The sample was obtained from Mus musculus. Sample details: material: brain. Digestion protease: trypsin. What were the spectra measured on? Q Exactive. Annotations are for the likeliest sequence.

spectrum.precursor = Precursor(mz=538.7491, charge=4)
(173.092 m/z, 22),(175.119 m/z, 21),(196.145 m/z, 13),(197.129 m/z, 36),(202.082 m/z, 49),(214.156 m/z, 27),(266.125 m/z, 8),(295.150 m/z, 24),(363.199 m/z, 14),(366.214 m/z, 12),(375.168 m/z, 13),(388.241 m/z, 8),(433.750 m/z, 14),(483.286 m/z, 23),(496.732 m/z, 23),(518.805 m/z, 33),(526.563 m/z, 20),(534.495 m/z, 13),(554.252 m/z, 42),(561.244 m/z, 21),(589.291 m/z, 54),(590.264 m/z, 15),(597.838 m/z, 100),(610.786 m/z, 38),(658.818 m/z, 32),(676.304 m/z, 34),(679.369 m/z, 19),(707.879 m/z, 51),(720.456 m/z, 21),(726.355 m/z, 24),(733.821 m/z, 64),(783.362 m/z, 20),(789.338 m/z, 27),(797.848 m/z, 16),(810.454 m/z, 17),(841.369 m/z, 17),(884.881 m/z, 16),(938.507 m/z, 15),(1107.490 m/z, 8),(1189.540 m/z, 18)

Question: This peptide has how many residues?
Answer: Its length is 19 residues.

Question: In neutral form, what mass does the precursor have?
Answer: 2150.967 Da; that is (m/z − 1.00728) times 4.

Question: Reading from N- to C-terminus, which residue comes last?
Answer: Arginine (R)

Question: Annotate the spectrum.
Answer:
175.12,y(1)
363.20,y(3)
589.29,y(5)
295.15,y(5)^2+
726.36,y(6)
496.73,y(8)^2+
1107.49,y(9)
554.25,y(9)^2+
610.79,y(10)^2+
676.30,y(11)^2+
733.82,y(12)^2+
797.85,y(13)^2+
841.37,y(14)^2+
561.24,y(14)^3+
884.88,y(15)^2+
590.26,y(15)^3+
789.34,y(13)-NH3^2+
366.21,b(4)-H2O
783.36,b(8)-H2O
214.16,a(2)
534.50,parent-NH3^4+

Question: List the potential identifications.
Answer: QLAASSQDMIDHEHPESTR [99%]